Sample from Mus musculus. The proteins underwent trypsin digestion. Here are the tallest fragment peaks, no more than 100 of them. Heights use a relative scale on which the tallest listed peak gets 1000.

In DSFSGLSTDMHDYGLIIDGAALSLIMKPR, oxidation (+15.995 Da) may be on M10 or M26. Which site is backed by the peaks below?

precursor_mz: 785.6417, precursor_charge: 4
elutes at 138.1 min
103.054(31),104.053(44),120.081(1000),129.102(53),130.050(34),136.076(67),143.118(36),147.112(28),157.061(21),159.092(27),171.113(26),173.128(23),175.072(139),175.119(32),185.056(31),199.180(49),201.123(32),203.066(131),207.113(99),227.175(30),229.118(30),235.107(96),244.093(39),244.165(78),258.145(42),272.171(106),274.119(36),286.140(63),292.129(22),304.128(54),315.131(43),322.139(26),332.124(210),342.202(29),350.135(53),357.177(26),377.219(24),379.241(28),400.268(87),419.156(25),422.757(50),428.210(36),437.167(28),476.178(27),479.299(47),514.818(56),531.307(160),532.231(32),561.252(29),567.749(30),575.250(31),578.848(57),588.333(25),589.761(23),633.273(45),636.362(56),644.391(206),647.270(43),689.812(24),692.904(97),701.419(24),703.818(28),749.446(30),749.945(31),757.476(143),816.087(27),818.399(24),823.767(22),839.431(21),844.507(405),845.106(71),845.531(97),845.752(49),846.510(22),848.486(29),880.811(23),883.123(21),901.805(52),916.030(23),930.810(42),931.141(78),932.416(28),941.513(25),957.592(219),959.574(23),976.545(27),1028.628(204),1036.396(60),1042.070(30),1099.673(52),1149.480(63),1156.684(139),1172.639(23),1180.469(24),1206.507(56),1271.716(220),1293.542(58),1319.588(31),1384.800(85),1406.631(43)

For y7 at 844.507, y8 at 957.592 and y12 at 1271.716, M10 gives a match and placement on M26 gives none. Modified at M10: DSFSGLSTDM[+15.9949]HDYGLIIDGAALSLIMKPR.

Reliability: 99%
Peaks accounted for: 104.053 = immonium M | 120.081 = immonium F | 136.076 = immonium Y | 143.118 = internal GL-CO | 171.113 = internal GL | 173.128 = internal LS-CO | 175.072 = a2 | 175.119 = y1 | 185.056 = b2-H2O | 199.180 = internal LI-CO | 201.123 = internal LS | 203.066 = b2 | 207.113 = internal SF-CO | 227.175 = internal LI | 229.118 = internal ID | 235.107 = internal SF | 244.093 = internal DGA | 258.145 = internal SGL | 272.171 = y2 | 274.119 = internal FSG-H2O | 286.140 = internal IDG | 292.129 = internal FSG | 315.131 = internal DGAA | 322.139 = a3 | 332.124 = b3-H2O | 342.202 = internal IID | 350.135 = b3 | 357.177 = internal IDGA | 379.241 = y6 2+ | 400.268 = y3 | 419.156 = b4-H2O | 422.757 = y7 2+ | 437.167 = b4 | 476.178 = b5-H2O | 479.299 = y8 2+ | 514.818 = y9 2+ | 531.307 = y4 | 578.848 = y11 2+ | 636.362 = y12 2+ | 644.391 = y5 | 692.904 = y13 2+ | 749.446 = y14 2+ | 749.945 = y14 2+ isotope | 757.476 = y6 | 816.087 = y22 3+ | 844.507 = y7 | 845.106 = y23 3+ | 901.805 = y25 3+ | 916.030 = y17 2+ | 930.810 = y26 3+ | 931.141 = y26 3+ isotope | 957.592 = y8 | 1028.628 = y9 | 1042.070 = y19 2+ | 1099.673 = y10 | 1156.684 = y11 | 1271.716 = y12 | 1384.800 = y13